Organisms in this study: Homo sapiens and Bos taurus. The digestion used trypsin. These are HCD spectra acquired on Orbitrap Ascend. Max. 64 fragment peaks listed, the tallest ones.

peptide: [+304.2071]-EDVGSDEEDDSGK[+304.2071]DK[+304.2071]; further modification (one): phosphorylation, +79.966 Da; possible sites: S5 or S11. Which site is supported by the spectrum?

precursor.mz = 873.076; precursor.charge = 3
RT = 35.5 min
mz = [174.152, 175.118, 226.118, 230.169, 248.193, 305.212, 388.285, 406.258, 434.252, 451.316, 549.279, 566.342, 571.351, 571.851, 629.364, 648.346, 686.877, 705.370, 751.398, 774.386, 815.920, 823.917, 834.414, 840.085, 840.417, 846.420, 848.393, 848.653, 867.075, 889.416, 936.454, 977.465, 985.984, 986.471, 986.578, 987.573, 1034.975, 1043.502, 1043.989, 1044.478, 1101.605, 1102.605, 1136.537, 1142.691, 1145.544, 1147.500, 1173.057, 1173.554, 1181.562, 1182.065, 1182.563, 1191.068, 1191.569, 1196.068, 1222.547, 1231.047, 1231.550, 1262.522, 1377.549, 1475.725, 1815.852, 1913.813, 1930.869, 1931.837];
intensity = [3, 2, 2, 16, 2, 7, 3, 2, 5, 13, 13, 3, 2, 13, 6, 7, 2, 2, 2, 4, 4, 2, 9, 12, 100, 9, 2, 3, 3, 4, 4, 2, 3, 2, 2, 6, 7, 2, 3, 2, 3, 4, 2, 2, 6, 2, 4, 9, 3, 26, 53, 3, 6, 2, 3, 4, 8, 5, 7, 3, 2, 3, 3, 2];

With the modification at S5, the peptide reads [+304.2071]-EDVGS[+79.9663]DEEDDSGK[+304.2071]DK[+304.2071]. The ion evidence from y5++ at 571.851, y6++ at 629.364 and y9++ at 815.920 matches a modified S5 and not a modification on S11.

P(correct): 99%
Peak assignments:
* 451.316 = y1+
* 566.342 = y2+
* 1142.691 = y5+
* 571.851 = y5++
* 629.364 = y6++
* 686.877 = y7++
* 751.398 = y8++
* 815.920 = y9++
* 1034.975 = y13++
* 434.252 = b1+
* 549.279 = b2+
* 648.346 = b3+
* 705.370 = b4+
* 936.454 = y12-H3PO4++
* 985.984 = y13-H3PO4++
* 1043.502 = y14-H3PO4++
* 774.386 = b5-H3PO4+
* 889.416 = b6-H3PO4+
* 1147.500 = b8-H3PO4+
* 1262.522 = b9-H3PO4+
* 1377.549 = b10-H3PO4+
* 406.258 = a1+
* 840.417 = prec-H3PO4+++
* 867.075 = prec-H2O+++
* 305.212 = intact tag